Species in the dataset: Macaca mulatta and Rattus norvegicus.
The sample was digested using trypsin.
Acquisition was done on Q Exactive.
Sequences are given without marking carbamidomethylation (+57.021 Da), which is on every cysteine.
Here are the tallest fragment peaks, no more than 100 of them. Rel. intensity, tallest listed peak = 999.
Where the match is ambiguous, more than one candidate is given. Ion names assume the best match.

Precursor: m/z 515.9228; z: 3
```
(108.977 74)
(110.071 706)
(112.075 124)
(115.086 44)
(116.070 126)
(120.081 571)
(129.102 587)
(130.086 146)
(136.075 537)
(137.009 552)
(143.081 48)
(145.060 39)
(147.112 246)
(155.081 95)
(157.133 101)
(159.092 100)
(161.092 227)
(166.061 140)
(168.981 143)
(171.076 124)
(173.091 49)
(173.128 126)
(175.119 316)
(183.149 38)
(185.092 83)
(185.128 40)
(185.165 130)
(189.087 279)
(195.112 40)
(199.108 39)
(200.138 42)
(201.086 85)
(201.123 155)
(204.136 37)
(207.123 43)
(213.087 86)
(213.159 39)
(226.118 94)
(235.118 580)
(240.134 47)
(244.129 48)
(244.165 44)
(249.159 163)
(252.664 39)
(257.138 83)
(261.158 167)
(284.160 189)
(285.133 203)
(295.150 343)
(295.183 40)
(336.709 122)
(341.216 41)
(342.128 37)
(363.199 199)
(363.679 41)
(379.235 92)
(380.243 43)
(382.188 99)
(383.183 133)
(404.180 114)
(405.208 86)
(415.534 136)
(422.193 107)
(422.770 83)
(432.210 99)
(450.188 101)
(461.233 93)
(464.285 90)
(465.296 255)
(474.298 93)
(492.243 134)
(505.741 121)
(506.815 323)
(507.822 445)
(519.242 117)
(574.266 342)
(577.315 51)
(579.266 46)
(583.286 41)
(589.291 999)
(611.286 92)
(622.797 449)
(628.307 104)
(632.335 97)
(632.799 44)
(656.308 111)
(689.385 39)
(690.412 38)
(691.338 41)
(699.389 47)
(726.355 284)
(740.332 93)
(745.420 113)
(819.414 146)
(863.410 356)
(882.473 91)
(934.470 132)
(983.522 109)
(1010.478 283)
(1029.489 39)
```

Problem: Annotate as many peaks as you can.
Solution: 110.071 imm. H, 120.081 imm. F, 161.092 a2, 171.076 b2-H2O, 175.119 y1, 189.087 b2, 284.160 b3-H2O, 295.150 y5 2+, 363.199 y3, 363.679 y6 2+, 382.188 int(PHF), 415.534 y10 3+, 422.193 int(HFH), 432.210 y7 2+, 492.243 y4, 505.741 y8 2+, 519.242 int(PHFH), 574.266 y9 2+, 583.286 b10-H2O 2+, 589.291 y5, 622.797 y10 2+, 656.308 int(PHFHH), 726.355 y6, 863.410 y7, 1010.478 y8

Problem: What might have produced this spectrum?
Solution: TSLPHFHHPETSR
Match probability: 99%